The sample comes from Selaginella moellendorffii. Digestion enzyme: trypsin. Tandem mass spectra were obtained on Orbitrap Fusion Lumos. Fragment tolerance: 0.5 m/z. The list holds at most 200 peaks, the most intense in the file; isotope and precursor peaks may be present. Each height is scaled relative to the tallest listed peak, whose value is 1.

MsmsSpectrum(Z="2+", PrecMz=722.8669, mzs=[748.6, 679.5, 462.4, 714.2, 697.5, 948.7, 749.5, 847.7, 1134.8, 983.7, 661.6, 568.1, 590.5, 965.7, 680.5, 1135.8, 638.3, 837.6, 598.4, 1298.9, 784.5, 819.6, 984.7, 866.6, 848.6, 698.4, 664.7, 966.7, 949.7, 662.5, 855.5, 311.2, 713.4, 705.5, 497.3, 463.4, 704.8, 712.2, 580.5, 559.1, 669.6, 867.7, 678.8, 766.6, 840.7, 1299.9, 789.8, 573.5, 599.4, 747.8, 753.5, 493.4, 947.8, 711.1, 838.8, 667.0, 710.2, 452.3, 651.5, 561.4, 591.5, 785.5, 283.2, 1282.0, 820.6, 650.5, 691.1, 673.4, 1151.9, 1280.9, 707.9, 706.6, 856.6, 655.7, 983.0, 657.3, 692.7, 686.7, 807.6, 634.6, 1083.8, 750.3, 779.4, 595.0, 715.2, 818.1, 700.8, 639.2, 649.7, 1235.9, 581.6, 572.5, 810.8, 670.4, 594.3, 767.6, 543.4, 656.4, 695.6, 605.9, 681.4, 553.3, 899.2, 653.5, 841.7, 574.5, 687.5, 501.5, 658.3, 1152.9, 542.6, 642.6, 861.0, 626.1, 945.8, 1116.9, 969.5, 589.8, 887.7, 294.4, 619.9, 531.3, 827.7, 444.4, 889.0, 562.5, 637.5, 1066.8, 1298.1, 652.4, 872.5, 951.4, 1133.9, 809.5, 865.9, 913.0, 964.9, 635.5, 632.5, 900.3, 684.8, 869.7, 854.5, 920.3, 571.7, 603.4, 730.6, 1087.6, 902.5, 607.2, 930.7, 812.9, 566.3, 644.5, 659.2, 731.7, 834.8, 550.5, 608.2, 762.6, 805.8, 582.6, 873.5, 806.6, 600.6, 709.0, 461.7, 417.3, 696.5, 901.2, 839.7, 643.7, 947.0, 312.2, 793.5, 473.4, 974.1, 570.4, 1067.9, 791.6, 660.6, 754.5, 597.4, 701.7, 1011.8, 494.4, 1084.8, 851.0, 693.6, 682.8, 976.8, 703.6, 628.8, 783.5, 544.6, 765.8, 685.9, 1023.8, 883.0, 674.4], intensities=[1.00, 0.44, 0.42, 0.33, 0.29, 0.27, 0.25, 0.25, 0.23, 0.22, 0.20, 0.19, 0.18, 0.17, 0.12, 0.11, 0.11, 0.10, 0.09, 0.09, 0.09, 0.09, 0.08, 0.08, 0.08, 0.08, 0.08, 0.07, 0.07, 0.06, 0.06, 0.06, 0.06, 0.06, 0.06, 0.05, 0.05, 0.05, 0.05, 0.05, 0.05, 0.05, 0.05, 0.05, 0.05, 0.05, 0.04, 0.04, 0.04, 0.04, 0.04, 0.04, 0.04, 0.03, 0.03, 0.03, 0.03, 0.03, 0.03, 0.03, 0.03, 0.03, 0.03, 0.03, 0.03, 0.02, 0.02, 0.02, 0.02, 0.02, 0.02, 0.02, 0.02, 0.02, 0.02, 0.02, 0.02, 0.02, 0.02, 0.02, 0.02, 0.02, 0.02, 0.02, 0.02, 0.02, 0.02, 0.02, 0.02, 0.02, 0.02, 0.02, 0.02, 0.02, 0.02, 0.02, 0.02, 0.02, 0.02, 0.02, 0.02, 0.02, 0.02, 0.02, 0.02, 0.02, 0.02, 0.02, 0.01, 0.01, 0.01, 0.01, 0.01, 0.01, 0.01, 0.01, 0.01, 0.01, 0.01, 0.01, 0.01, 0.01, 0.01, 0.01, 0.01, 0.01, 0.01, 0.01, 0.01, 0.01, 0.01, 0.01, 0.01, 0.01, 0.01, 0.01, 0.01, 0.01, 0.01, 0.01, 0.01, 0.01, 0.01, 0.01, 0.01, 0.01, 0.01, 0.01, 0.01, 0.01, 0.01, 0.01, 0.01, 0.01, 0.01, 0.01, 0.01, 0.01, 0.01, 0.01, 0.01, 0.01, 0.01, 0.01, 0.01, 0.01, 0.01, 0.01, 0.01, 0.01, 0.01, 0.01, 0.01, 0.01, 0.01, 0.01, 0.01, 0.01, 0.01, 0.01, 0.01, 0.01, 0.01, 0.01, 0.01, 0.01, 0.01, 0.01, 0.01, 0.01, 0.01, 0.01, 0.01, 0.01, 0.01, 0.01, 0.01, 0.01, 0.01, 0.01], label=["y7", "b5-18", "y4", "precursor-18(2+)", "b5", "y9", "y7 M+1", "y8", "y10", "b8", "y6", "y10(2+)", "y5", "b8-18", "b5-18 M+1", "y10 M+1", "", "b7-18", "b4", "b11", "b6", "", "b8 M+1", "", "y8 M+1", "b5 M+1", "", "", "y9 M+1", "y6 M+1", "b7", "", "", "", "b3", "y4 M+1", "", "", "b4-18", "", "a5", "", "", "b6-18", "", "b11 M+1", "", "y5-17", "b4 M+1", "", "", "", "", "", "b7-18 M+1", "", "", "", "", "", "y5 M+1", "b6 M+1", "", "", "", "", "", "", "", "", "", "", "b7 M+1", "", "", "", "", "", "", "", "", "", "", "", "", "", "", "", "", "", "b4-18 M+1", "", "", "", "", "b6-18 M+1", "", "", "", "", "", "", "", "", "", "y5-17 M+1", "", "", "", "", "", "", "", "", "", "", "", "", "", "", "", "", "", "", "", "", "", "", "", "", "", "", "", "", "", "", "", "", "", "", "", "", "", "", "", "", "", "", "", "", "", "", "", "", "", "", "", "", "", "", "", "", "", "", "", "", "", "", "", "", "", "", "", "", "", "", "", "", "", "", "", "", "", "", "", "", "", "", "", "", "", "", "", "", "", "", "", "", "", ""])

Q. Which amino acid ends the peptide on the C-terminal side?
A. It is lysine (K).

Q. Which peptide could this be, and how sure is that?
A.
1. YFWTVSAQPAFK (prob. 0.99)

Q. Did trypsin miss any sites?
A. No site was missed.